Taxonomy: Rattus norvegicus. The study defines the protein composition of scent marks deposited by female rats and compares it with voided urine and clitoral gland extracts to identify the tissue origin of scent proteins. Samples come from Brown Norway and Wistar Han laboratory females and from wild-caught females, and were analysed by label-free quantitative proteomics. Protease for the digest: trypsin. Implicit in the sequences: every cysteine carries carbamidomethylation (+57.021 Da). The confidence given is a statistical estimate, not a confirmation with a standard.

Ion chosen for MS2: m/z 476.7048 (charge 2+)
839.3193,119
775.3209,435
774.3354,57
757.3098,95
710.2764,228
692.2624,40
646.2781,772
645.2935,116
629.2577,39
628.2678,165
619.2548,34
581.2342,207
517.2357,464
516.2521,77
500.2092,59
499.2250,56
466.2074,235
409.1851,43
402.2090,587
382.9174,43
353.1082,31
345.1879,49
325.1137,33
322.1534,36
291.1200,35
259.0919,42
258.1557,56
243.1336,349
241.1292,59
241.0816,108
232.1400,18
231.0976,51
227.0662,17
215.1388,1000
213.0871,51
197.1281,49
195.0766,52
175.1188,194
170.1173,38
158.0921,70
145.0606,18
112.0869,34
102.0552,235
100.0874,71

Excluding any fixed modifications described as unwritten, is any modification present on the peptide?
Yes, the peptide has deamidation on N4 and oxidation on M7.

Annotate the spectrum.
102.0552: immonium E | 112.0869: immonium R-NH3 | 158.0921: y1-NH3 | 175.1188: y1 | 215.1388: a2 | 243.1336: b2 | 258.1557: y2-CH4SO | 291.1200: y5++ | 322.1534: y2 | 345.1879: y3-CH4SO | 402.2090: y4-CH4SO | 409.1851: y3 | 466.2074: y4 | 517.2357: y5-CH4SO | 581.2342: y5 | 646.2781: y6-CH4SO | 692.2624: y6-H2O | 710.2764: y6 | 775.3209: y7-CH4SO | 839.3193: y7

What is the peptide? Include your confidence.
IEEN[Deamidated]GSM[Oxidation]R
Match confidence: very high

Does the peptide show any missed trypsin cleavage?
No.

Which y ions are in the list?
y1, y2, y3, y4, y5, y6 and y7.

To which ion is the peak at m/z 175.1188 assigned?
m/z 175.1188 represents y1, namely the last residue (R), charge 1+.

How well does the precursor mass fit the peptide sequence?
The deviation from the calculated m/z of 476.7057 is -1.8 ppm.